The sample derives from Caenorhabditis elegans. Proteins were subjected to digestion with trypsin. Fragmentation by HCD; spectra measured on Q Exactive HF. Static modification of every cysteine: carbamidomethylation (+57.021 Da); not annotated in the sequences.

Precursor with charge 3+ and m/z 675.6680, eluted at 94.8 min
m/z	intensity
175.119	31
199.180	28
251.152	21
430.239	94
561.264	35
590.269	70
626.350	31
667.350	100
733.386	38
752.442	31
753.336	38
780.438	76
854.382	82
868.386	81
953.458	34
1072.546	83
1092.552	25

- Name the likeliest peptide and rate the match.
  ARPEVNIYEVTYCPTGR, 0.99

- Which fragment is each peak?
  y(1)	175.119
y(4)	430.239
y(5)	590.269
b(6)	667.350
a(7)	752.442
y(6)	753.336
b(7)	780.438
y(7)	854.382
y(8)	953.458
b(9)	1072.546

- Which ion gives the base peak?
  m/z 667.350 is due to b(6), that is, the first 6 residues (ARPEVN), charge 1+.

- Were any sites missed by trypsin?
  Zero.

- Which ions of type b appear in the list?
  b6, b7 and b9.

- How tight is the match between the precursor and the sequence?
  theoretical_mz=675.6668; error=+1.8 ppm.